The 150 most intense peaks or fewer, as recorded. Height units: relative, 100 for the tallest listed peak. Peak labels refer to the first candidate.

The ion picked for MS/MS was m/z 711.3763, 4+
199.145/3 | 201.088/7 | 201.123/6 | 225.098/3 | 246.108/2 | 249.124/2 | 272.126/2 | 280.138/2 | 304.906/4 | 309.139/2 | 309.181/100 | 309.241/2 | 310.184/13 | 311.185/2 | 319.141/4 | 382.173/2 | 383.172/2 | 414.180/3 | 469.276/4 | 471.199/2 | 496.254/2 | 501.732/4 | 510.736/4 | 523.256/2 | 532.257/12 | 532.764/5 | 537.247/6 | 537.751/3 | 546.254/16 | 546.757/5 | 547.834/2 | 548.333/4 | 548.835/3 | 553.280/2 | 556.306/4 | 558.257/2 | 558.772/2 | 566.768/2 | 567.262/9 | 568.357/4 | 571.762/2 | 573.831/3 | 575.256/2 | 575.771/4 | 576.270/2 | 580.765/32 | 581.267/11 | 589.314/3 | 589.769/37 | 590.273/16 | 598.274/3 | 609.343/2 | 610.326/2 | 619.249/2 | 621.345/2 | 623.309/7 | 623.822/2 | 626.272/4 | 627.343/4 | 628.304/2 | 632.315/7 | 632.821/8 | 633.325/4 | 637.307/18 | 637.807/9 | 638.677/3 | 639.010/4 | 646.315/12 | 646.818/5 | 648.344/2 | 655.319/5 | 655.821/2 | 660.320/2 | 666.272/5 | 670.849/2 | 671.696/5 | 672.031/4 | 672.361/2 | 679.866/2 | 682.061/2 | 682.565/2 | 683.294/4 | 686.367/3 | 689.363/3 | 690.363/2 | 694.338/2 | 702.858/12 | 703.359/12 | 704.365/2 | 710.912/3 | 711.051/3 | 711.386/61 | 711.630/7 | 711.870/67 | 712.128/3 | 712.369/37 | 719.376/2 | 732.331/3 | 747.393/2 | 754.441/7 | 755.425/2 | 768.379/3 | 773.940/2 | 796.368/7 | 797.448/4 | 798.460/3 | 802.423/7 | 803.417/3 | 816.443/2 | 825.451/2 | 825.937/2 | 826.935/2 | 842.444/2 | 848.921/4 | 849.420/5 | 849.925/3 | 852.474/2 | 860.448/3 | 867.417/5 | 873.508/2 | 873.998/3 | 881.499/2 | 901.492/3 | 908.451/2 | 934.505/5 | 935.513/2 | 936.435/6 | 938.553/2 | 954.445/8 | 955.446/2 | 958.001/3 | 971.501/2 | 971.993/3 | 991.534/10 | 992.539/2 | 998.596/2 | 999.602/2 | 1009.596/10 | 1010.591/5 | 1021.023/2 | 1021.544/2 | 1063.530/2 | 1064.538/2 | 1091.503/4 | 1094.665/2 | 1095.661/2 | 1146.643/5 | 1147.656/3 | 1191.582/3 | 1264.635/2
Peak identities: y2 319.141; y4 575.256; y6 802.423; y7 901.492; y13(2+) 848.921; b5 568.357; b6 754.441; b8 938.553; b9 1009.596; b10(2+) 573.831; b14(2+) 825.451; b16(2+) 971.501; y14-18(2+) 908.451; b14-18(2+) 816.443; y13(2+) 13C 849.420; y13(2+) 13C2 849.925; b9 13C 1010.591
Proposed sequence: VRALQWIAAHPYKDEYVVKQQHY (prob. 0.90)
Mods: none | Elemental formula: C133H196N36O34 | Theoretical neutral mass: 2841.4715 Da | Intensity explained: 8% | Backbone bonds with an ion: 10 of 22 | From protein: Pupal cuticle protein Edg-78E (HERILL_LOCUS13157, A0A7R8V1W0) | Residues: 109-131 | Protein's organism: Hermetia illucens | Measured neutral mass: 2841.476 Da
Apparently also in the isolation window: SASWGHGIASHSLI/2 at m/z 711.86, with b3 246.108; y4 469.276; y5 556.306; b6 626.272; y6 627.343; b7 683.294; y8 797.448; b9 867.417; b10 954.445; y10 991.534; b11 1091.503

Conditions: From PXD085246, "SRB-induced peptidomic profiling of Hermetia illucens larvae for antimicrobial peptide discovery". The sample was taken from Hermetia illucens. The study looks for antimicrobial peptides that black soldier fly larvae make when challenged with the sulfate-reducing bacterium Desulfovibrio vulgaris. Fifth-instar larvae injected with D. vulgaris were compared with untreated control larvae by peptidomics, and upregulated peptides were screened as antimicrobial candidates. Sample details: material: whole larvae; time: fifth-instar larvae, 24 h after challenge; treatment: untreated control; extract: 8 M urea lysate, ultrafiltration filtrate (peptides). Protease: none. Fragmentation: HCD; instrument: Q Exactive HF-X.